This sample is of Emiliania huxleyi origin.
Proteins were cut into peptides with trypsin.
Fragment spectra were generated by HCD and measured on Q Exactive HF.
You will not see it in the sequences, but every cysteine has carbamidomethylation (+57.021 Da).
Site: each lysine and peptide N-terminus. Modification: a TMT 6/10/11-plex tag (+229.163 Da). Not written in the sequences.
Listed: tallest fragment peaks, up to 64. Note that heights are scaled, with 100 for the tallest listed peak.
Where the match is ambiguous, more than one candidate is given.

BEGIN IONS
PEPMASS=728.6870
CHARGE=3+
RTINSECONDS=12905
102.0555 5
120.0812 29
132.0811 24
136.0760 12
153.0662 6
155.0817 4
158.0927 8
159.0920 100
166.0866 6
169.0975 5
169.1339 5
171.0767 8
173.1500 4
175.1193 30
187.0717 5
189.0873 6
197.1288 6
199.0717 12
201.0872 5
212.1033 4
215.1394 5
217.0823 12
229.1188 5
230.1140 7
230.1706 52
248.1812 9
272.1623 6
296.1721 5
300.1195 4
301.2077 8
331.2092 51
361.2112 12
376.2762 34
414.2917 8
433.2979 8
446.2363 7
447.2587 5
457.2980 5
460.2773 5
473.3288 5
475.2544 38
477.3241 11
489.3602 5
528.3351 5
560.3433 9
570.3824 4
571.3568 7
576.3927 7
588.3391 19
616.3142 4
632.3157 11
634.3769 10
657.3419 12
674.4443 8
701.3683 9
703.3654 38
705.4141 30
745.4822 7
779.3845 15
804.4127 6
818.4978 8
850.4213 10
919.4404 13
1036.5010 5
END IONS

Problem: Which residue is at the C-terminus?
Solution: R = arginine.

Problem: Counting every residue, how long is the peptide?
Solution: Peptide length = 16 residues.

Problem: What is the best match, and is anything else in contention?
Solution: MNIDTDTQWAFWDGVR
Match probability: 99%

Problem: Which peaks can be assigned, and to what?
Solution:
y1: 175.1193
y3: 331.2092
y4: 446.2363
y5: 632.3157
y6: 779.3845
y7: 850.4213
y8: 1036.5010
b1: 361.2112
b2: 475.2544
b3: 588.3391
b4: 703.3654
b5: 804.4127
b6: 919.4404
y1-NH3: 158.0927
a2: 447.2587
a3: 560.3433
int DT-CO: 189.0873
int DT-H2O: 199.0717
int TQ-H2O: 212.1033
int DT: 217.0823
int ID: 229.1188
int TQ: 230.1140
F immonium: 120.0812
W immonium: 159.0920
intact tag: 230.1706

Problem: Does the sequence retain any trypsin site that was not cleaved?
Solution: Count: 0.